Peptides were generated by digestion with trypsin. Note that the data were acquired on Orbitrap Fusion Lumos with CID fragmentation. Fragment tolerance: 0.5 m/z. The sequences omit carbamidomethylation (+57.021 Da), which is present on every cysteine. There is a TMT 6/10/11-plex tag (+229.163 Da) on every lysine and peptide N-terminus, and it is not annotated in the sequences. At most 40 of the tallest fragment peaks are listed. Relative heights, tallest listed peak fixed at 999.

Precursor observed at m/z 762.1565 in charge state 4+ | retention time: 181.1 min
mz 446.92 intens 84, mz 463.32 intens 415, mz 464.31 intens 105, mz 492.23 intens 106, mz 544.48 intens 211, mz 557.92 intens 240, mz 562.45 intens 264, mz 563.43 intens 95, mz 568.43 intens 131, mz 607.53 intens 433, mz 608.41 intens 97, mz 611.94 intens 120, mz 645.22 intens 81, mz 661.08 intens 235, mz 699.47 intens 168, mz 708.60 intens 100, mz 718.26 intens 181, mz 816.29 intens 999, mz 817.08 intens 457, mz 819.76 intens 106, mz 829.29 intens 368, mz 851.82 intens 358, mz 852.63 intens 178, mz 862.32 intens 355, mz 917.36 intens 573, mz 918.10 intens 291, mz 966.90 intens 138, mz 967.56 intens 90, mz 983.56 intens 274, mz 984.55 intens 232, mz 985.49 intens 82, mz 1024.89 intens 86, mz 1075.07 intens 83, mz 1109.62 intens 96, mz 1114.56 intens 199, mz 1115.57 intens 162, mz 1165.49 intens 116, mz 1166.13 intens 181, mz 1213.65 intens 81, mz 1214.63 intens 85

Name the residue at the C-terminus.
That is lysine (K).

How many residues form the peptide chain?
23 residues long.

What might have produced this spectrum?
YITSCEMVMAPVHEAVVSLHVSK
ID confidence: confident

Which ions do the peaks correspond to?
y2 at 463.32; y2 isotope at 464.31; y13^3 or y3-H2O at 544.48; y3 at 562.45; y3 isotope at 563.43; b3 or b8^2 at 607.53; y15^3 at 611.94; y4 at 699.47; y11^2 at 718.26; y13^2 at 816.29; y14^2 at 851.82; y15^2 at 917.36; y16^2 at 966.90; b6 at 983.56; b16^2 at 1024.89; b7 at 1114.56; b7 isotope at 1115.57; b8 at 1213.65

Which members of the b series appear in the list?
b6, b7, b8 and b16.

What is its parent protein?
THO complex subunit 2 (THOC2, Q8NI27), residues 849 to 871.

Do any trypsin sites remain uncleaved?
No site was missed.

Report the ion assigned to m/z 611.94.
For m/z 611.94, the assignment is y15^3: the last 15 residues (MAPVHEAVVSLHVSK), charge 3+.